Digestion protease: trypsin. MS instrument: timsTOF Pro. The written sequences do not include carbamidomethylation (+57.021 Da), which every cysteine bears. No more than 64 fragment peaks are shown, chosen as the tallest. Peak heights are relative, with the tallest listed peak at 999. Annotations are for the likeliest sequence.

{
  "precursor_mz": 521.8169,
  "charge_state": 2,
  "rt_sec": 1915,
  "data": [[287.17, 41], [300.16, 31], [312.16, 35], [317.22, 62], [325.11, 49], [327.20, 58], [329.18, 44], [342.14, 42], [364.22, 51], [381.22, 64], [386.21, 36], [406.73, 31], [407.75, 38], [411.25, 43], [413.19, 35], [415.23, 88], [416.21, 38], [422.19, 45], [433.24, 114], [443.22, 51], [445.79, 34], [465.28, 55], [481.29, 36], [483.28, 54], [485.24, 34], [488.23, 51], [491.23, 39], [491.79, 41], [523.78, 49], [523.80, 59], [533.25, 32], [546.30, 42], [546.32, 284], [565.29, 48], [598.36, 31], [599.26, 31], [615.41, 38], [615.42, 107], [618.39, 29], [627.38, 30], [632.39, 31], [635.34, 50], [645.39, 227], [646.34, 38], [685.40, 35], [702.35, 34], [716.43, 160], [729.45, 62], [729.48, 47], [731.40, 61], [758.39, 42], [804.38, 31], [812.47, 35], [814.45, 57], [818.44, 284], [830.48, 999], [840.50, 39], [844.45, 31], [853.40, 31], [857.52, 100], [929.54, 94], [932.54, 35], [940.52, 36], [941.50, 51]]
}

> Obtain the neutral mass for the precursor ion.
By the relation M = (m/z − 1.00728) × 2, M is 1041.619 Da.

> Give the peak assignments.
433.24 is y4, 546.32 is y5, 645.39 is y6, 716.43 is y7, 830.48 is y8, 929.54 is y9, 465.28 is y9^2, 327.20 is b3, 287.17 is y3-H2O, 415.23 is y4-H2O, 416.21 is y4-NH3, 627.38 is y6-H2O, 812.47 is y8-H2O, 406.73 is y8-H2O^2, 381.22 is b4-NH3

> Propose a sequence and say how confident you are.
LVNAVIQASK
Probability correct: 99%

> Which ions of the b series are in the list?
b3.